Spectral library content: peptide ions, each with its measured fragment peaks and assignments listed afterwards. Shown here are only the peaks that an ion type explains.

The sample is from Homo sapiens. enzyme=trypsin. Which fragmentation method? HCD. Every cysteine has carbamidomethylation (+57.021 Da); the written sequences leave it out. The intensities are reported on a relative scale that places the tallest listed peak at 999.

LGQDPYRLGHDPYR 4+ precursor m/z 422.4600
101.07 , 53 imm Q;
110.07 , 207 imm H;
112.09 , 27 imm R-NH3;
136.08 , 276 imm Y;
143.12 , 53 a(2);
158.09 , 50 y(1)-NH3;
171.11 , 67 b(2);
175.12 , 394 y(1);
186.09 , 149 GQ internal;
213.09 , 43 DP internal;
244.09 , 50 QD internal;
301.11 , 65 GQD internal;
338.18 , 62 y(2);
418.21 , 74 b(11)+++;
420.21 , 119 y(7)-H2O++;
425.22 , 128 y(10)+++;
435.24 , 999 y(3);
533.24 , 58 y(4)-NH3;
550.26 , 96 y(4);
587.33 , 46 PYRLG internal;
588.80 , 93 y(9)++;
628.81 , 55 y(10)-NH3++;
637.33 , 472 y(10)++;
694.84 , 90 y(11)++;
695.34 , 108 y(11)++ isotope;
750.36 , 27 y(12)-NH3++;
839.42 , 353 y(7)-H2O
Reliability: 90%

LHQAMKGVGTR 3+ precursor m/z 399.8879
104.05 , 83 imm M;
110.07 , 379 imm H;
129.10 , 999 GV-CO internal;
157.10 , 20 GV internal;
158.09 , 24 y(1)-NH3;
175.12 , 119 y(1);
200.10 , 54 QA internal;
223.15 , 111 a(2);
251.15 , 363 b(2);
260.14 , 23 MK internal;
266.12 , 92 HQ internal;
309.19 , 67 y(6)++;
331.14 , 20 QAM internal;
333.19 , 372 y(3);
337.16 , 55 HQA internal;
362.19 , 224 y(10)+++;
379.21 , 127 b(3);
410.23 , 46 y(8)++;
432.26 , 123 y(4);
450.24 , 76 b(4);
465.25 , 155 y(9)-H2O++;
465.75 , 246 y(9)-NH3++;
468.20 , 50 HQAM internal;
472.25 , 24 y(5)-NH3;
474.26 , 45 y(9)++;
489.28 , 659 y(5);
542.79 , 95 y(10)++;
581.28 , 23 b(5);
617.37 , 143 y(6);
748.41 , 67 y(7);
819.44 , 65 y(8)
Reliability: 99%

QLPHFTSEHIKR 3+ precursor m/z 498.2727
101.07 , 93 a(1);
102.06 , 144 imm E;
110.07 , 780 imm H;
120.08 , 342 imm F;
175.12 , 480 y(1);
189.09 , 53 TS internal;
207.12 , 281 PH-CO internal;
214.16 , 606 a(2);
217.08 , 56 SE internal;
224.14 , 238 b(2)-H2O;
235.12 , 999 PH internal;
242.15 , 58 b(2);
257.14 , 118 HF-CO internal;
277.18 , 221 y(4)++;
285.13 , 158 HF internal;
303.21 , 213 y(2);
382.19 , 43 PHF internal;
385.54 , 282 y(9)+++;
416.30 , 285 y(3);
417.89 , 369 y(10)+++;
435.74 , 156 y(7)++;
459.23 , 106 b(4)-NH3;
492.27 , 117 prec-H2O+++;
492.60 , 315 prec-NH3+++;
509.28 , 365 y(8)++;
553.36 , 205 y(4);
568.80 , 178 y(9)-H2O++;
577.81 , 634 y(9)++;
617.32 , 101 y(10)-H2O++;
626.33 , 441 y(10)++;
769.43 , 235 y(6);
870.48 , 543 y(7);
1017.55 , 622 y(8)
Reliability: 99%

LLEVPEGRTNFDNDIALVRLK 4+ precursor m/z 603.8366
102.06 , 109 imm E;
120.08 , 494 imm F;
129.10 , 225 y(1)-H2O;
147.11 , 151 y(1);
185.13 , 74 IA internal;
197.13 , 122 VP internal;
199.18 , 999 a(2);
201.12 , 555 EV-CO internal;
215.14 , 78 LE-CO internal;
227.10 , 84 PE internal;
227.18 , 554 b(2);
229.12 , 157 EV internal;
243.13 , 279 LE internal;
356.22 , 343 b(3);
515.37 , 190 y(4);
628.45 , 312 y(5);
653.35 , 730 y(17)+++;
686.38 , 131 y(18)+++;
699.49 , 817 y(6);
812.57 , 170 y(7);
866.48 , 87 y(15)++;
931.00 , 98 y(16)++;
971.01 , 105 y(17)-NH3++;
979.53 , 660 y(17)++;
1041.64 , 84 y(9)
Reliability: 99%